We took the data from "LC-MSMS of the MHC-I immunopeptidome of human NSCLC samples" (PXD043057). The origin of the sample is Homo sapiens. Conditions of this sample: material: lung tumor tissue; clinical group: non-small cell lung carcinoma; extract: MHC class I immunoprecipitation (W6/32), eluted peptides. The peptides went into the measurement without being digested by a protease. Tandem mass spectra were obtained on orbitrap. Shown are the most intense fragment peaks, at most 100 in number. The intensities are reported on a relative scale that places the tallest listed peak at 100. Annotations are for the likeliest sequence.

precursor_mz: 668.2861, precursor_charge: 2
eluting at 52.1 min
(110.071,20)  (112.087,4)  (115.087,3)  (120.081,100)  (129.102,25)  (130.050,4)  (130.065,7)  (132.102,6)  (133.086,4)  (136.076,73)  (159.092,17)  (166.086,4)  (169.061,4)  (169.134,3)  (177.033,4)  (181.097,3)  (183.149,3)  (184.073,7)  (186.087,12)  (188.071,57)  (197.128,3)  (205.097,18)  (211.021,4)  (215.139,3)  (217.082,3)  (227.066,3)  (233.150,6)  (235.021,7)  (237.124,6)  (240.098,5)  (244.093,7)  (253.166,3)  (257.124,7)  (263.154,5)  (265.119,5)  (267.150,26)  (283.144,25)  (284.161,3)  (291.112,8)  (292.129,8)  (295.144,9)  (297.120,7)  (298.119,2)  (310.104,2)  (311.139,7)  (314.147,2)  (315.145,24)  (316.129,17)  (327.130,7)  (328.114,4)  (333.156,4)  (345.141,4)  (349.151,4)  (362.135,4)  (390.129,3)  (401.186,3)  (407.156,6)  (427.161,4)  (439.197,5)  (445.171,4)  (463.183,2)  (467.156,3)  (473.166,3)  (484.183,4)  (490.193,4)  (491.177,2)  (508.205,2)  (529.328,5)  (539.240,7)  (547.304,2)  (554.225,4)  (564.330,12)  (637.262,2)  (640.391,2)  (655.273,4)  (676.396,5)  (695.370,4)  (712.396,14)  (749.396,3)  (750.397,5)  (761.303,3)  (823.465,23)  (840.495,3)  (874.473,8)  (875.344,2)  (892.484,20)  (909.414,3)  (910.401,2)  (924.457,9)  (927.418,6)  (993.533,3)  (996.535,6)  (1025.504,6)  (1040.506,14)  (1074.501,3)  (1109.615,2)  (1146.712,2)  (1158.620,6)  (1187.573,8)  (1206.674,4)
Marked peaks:
mz,ion
120.081,Imm-F
136.076,Imm-Y
283.144,a2
315.145,y2-18
205.097,y1
316.129,y2-17
159.092,Imm-W
311.139,b2
327.130,int QDT-18
407.156,int YQD
439.197,b3
655.273,b5
345.141,int QDT
554.225,b4
349.151,int YGQ
333.156,y2
508.205,int YQDT
637.262,b5-18
314.147,int GQQ
ID: FYQDTYGQQW (prob. 99%)
Modifications: none; Chemical formula: C63H78N14O19; Error: +0.7 ppm; Share of listed intensity explained: 38%; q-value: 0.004; Protein's organism: Homo sapiens; Neutral mass: 1334.558 Da; Order not fixed by the main ion series: F1-Y2, Y6-Q8